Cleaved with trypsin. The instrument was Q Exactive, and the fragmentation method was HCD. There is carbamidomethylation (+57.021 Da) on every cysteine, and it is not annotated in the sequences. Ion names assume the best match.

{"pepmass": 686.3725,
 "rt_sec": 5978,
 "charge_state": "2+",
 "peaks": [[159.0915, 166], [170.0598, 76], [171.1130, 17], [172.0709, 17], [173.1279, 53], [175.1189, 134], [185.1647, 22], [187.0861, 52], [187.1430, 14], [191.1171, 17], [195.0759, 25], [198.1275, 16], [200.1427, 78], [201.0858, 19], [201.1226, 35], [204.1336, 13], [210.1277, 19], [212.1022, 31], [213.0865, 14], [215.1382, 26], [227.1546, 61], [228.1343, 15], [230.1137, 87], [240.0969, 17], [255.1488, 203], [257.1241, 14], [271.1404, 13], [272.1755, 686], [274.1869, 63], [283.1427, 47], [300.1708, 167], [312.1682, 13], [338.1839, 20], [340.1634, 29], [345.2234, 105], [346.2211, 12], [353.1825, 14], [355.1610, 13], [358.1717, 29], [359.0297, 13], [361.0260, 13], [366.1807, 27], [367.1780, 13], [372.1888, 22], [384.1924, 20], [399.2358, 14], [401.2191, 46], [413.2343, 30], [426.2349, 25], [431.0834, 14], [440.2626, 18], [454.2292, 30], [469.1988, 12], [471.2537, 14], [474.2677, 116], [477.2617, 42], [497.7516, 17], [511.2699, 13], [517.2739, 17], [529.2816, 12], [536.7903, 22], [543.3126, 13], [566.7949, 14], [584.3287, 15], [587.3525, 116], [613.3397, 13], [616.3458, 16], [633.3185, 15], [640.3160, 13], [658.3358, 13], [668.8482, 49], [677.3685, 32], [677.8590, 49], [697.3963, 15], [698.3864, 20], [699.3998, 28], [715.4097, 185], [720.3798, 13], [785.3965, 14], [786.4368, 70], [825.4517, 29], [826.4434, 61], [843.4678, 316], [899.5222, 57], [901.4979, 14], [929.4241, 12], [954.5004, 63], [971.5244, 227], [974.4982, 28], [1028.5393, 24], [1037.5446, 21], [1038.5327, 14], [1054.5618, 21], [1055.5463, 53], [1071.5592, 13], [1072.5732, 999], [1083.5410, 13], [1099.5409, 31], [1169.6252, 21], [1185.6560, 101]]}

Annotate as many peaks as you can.
mz,ion
175.12,y1+
274.19,y2+
345.22,y3+
474.27,y4+
587.35,y5+
715.41,y6+
843.47,y7+
971.52,y8+
1072.57,y9+
536.79,y9++
1185.66,y10+
300.17,b2+
401.22,b3+
529.28,b4+
785.40,b6+
697.40,y6-H2O+
698.39,y6-NH3+
825.45,y7-H2O+
826.44,y7-NH3+
413.23,y7-H2O++
954.50,y8-NH3+
477.26,y8-H2O++
1054.56,y9-H2O+
1055.55,y9-NH3+
584.33,y10-H2O++
511.27,b4-H2O+
640.32,b5-NH3+
272.18,a2+
677.37,p-H2O++
677.86,p-NH3++
171.11,internal AV
187.14,internal IT-CO
201.09,internal EA
212.10,internal TQ-H2O
215.14,internal IT
230.11,internal TQ
257.12,internal QQ
340.16,internal TQQ-H2O
358.17,internal TQQ
471.25,internal ITQQ
159.09,imm W

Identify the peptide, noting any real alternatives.
WITQQQIEAVR, probability 0.99

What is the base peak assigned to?
m/z 1072.5732 = y9+; the last 9 residues (TQQQIEAVR), charge 1+.

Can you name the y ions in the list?
y1, y2, y3, y4, y5, y6, y7, y8, y9 and y10.